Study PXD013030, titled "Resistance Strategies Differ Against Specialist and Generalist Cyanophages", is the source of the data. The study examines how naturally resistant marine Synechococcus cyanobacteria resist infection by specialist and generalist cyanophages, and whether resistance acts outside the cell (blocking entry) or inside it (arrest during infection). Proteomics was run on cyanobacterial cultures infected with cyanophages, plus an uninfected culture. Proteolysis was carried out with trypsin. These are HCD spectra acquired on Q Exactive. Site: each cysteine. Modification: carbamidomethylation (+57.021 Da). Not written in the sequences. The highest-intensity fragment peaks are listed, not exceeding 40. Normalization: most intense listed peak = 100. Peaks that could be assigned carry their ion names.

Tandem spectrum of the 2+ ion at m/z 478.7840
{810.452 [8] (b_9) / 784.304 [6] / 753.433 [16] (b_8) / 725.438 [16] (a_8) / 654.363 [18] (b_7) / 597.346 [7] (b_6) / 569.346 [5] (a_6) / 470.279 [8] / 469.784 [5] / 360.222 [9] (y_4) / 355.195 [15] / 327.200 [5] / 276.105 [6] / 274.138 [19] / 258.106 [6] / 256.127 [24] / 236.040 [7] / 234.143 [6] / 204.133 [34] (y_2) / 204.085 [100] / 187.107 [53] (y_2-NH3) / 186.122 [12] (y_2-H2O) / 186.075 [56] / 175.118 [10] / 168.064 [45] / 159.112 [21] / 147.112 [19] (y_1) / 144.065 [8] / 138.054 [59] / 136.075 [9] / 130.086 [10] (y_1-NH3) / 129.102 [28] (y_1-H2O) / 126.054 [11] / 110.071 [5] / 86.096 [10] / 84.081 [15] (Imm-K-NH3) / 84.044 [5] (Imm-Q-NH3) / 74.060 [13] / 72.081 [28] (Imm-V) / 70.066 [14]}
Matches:
* RGQVGVGVGK	80%
* something unlisted	20%
Precursor neutral mass: 955.553 Da